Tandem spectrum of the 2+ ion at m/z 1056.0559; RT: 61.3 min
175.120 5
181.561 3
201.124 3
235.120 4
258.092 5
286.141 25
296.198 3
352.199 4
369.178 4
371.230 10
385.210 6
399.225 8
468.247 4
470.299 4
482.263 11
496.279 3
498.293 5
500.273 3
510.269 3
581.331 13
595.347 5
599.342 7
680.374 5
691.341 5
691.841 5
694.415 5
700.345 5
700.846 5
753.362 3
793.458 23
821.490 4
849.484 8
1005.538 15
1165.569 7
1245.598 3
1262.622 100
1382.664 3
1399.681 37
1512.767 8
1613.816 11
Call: LGDLVTIHPC[Carbamidomethyl]PDIK[Acetyl]YATR
Chance of being right: 99%
PTMs: carbamidomethylation on C10 and acetylation on K14
Molecular formula: C94H151N25O28S
Calculated mass: 2110.0881 Da
Share of listed intensity explained: 91%
Order not shown by the fragments: L1-D3, P11-D12, Y15-T17
Fragment matches:
175.12,y1
201.12,internal VT
235.12,internal HP
258.09,internal PC[Carbamidomethyl]
286.14,b3
352.20,internal TIH
371.23,a4
385.21,internal GDLV
399.23,b4
470.30,a5
496.28,internal PDIK[Acetyl]
498.29,b5
510.27,y4
581.33,b6-H2O
599.34,b6
680.37,y5
691.34,y11-H2O++
691.84,y11-H2O++ isotope
694.42,b7-H2O
700.35,y11++
700.85,y11++ isotope
753.36,internal PC[Carbamidomethyl]PDIK[Acetyl]
793.46,y6
821.49,a8
849.48,b8
1005.54,y8
1165.57,y9
1245.60,y10-NH3
1262.62,y10
1382.66,y11-NH3
1399.68,y11
1512.77,y12
1613.82,y13

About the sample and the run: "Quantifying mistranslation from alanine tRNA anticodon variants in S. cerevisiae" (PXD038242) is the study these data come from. Taxon: Saccharomyces cerevisiae. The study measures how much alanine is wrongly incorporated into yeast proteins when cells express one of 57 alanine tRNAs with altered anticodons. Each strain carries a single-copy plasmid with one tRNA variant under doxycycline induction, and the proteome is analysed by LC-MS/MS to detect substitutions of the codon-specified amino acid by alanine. The sample: material: cells; medium: medium lacking leucine and uracil. Peptides were produced with trypsin as the protease. Recorded with HCD fragmentation (instrument: Orbitrap Eclipse).